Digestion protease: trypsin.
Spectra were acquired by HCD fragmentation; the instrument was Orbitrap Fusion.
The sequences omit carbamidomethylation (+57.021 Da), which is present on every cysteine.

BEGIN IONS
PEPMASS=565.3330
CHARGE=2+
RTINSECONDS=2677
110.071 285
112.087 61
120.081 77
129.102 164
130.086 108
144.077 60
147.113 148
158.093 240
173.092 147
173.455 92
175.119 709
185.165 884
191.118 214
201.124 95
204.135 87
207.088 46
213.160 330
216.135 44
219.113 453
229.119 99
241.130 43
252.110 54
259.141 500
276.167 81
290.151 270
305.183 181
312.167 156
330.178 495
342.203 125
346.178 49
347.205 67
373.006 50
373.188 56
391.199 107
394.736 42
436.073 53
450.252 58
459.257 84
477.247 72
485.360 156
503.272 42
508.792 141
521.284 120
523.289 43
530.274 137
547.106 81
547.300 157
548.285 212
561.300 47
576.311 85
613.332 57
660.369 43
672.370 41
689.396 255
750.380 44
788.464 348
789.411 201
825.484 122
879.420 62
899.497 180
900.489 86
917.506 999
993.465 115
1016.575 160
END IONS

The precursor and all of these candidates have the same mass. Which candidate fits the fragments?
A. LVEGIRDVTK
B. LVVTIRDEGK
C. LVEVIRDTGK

C fits best. Matched b and y ions stand at 9 for A, 7 for B and 14 for C.

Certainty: firm, 99%
What each peak is: {"imm R-NH3": 112.087, "y1-H2O+": 129.102, "y1-NH3+": 130.086, "y1+": 147.113, "a2+": 185.165, "int. VE-CO": 201.124, "y2+": 204.135, "b2+": 213.160, "int. VE": 229.119, "y3+": 305.183, "b3+": 342.203, "y7++": 394.736, "y8-H2O++": 450.252, "y8++": 459.257, "y9++": 508.792, "y5+": 576.311, "y6-NH3+": 672.370, "y6+": 689.396, "y7+": 788.464, "b7+": 825.484, "y8-H2O+": 899.497, "y8+": 917.506, "y9+": 1016.575}